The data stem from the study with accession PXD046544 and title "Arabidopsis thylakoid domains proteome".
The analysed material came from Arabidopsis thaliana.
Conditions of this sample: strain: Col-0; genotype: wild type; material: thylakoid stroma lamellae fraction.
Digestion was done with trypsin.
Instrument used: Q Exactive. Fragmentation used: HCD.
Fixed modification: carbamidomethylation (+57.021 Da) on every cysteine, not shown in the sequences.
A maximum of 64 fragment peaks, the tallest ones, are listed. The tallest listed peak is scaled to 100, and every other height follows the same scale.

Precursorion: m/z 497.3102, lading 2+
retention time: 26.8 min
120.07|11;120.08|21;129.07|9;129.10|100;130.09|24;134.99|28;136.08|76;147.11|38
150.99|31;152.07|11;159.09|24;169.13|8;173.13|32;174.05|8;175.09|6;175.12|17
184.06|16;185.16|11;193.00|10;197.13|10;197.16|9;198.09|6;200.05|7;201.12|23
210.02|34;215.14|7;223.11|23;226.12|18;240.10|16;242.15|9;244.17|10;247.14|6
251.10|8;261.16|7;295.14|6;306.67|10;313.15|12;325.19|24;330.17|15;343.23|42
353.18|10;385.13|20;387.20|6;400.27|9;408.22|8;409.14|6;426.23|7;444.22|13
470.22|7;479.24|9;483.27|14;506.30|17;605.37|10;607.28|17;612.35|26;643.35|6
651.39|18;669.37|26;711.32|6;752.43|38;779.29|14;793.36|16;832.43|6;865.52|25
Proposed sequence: KLFVYPVK
Confidence: 0.99
Alternative assignments: none
Calculated monoisotopic mass: 992.6059 Da | Intensity explained: 36% | Backbone bonds with an ion: 6 of 7 | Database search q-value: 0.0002 | Order not shown by the fragments: P6-V7
Fragment ions:
mz,ion
120.08,imm. F
129.10,y1-H2O
130.09,y1-NH3
136.08,imm. Y
147.11,y1
343.23,y3
506.30,y4
605.37,y5
651.39,b5
752.43,y6
865.52,y7